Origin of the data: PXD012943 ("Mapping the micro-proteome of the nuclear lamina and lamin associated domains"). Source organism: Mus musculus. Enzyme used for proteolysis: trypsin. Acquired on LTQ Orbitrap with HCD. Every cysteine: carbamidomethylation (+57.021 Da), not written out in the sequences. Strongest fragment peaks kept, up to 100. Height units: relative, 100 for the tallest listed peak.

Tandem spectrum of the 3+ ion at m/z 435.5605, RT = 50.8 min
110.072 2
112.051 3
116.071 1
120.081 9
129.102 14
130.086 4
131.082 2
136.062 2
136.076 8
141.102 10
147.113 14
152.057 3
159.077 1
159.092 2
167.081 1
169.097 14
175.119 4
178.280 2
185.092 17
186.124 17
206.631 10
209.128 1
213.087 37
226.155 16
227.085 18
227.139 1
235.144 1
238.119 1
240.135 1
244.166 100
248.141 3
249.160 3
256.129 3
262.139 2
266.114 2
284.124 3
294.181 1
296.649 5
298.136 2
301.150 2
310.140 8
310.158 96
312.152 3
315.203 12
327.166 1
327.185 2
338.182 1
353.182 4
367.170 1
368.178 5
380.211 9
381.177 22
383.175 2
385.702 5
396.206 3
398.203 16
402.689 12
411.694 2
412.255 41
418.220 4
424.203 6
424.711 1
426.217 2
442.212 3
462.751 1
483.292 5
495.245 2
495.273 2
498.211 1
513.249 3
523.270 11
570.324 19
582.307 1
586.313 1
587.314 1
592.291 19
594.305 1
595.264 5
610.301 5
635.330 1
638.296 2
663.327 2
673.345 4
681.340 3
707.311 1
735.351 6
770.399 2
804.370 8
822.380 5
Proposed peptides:
1. PDPAK[Biotin]SAPAPK (confidence 0.90)
Mods: biotinylation on K5
Stretches of unproven order: P1-D2
Explained peaks: {"147.113": "y1", "244.166": "y2", "315.203": "y3", "412.255": "y4", "206.631": "y4(2+)", "483.292": "y5", "570.324": "y6", "462.751": "y7(2+)", "213.087": "b2", "310.140": "b3", "381.177": "b4", "735.351": "b5", "368.178": "b5(2+)", "822.380": "b6", "411.694": "b6(2+)", "129.102": "y1-18", "130.086": "y1-17", "226.155": "y2-18", "227.139": "y2-17", "804.370": "b6-18", "402.689": "b6-18(2+)", "185.092": "a2", "353.182": "a4", "131.082": "internal SA-28", "141.102": "internal PA-28", "159.077": "internal SA", "169.097": "internal PA", "238.119": "internal SAP-18", "240.135": "internal APA", "256.129": "internal SAP", "284.124": "internal DPA", "327.166": "internal SAPA", "424.203": "internal K[Biotin]S-18", "426.217": "internal AK[Biotin]", "442.212": "internal K[Biotin]S", "513.249": "internal AK[Biotin]S", "523.270": "internal PAK[Biotin]", "610.301": "internal PAK[Biotin]S", "638.296": "internal DPAK[Biotin]", "681.340": "internal PAK[Biotin]SA"}